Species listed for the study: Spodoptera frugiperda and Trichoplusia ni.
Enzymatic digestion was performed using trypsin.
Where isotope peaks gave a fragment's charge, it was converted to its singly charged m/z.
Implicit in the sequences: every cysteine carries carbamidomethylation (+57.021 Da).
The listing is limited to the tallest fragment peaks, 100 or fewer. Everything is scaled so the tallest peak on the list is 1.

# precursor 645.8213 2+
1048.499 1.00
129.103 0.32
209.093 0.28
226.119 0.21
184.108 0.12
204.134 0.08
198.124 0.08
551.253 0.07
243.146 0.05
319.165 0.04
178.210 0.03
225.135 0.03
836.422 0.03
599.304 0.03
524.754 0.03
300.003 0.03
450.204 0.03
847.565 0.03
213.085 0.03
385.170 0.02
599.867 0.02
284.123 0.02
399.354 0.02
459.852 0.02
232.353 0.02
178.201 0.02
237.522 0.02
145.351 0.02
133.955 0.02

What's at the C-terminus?
Lysine [K].

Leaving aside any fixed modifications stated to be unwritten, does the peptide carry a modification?
Modifications to report: none.

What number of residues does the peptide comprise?
12 residues.

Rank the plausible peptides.
- NKPDATLTMDGK (0.99)

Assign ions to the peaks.
204.13: y2 +GK | 319.17: y3 +D | 450.20: y4 +M | 551.25: y5 +T | 836.42: y8 +ATL | 1048.50: y10 +PD | 524.75: y10 2+ | 243.15: b2 +NK | 129.10: y1-H2O | 225.14: b2-H2O | 226.12: b2-NH3 | 284.12: internal PDA | 599.30: internal PDATLT

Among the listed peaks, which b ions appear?
b2.

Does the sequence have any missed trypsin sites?
None present.

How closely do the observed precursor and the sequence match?
Calculation gives m/z 645.8216, hence an error of -0.4 ppm.